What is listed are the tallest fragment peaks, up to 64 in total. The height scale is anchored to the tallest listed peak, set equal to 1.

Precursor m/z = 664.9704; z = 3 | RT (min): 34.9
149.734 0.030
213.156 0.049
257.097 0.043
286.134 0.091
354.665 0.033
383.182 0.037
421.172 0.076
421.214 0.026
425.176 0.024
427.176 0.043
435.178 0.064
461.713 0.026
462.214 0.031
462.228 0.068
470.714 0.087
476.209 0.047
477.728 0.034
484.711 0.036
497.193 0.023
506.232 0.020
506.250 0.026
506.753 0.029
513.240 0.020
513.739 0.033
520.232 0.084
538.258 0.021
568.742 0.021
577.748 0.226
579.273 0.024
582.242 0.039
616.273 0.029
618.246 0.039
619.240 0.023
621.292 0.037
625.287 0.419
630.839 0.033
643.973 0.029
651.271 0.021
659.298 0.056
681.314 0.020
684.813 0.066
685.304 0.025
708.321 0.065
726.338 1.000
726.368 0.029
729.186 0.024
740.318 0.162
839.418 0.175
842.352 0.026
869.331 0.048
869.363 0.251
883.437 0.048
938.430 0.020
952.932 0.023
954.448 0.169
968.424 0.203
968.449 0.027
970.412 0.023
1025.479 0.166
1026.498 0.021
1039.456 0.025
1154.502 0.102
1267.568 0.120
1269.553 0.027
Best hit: ATDHLSDEVADITYSNNK
Certainty: very strong
Elemental formula: C83H129N23O34 | Calculated monoisotopic mass: 1991.9072 Da | Error: -9.0 ppm | Intensity explained: 73% | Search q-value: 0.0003 | Precursor neutral mass: 1991.889 Da | Termini: one end was not made by the enzyme
Assigned peaks: y6 (726.338), b6 (625.287), b8 (869.363), b11^2 (577.748), b9 (968.424), y7 (839.418), y8 (954.448), y9 (1025.479), b7 (740.318), b12 (1267.568), b11 (1154.502), b10^2 (520.232), y4 (462.228), b13^2 (684.813), y6-18 (708.321), b8^2 (435.178), parent-17^3 (659.298), b9^2 (484.711), y8^2 (477.728), y6-18^2 (354.665), b10 (1039.456), b4 (425.176), y17-17^2 (952.932), b5 (538.258), b11-18^2 (568.742), y9^2 (513.240)

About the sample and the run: Protein cleavage by trypsin.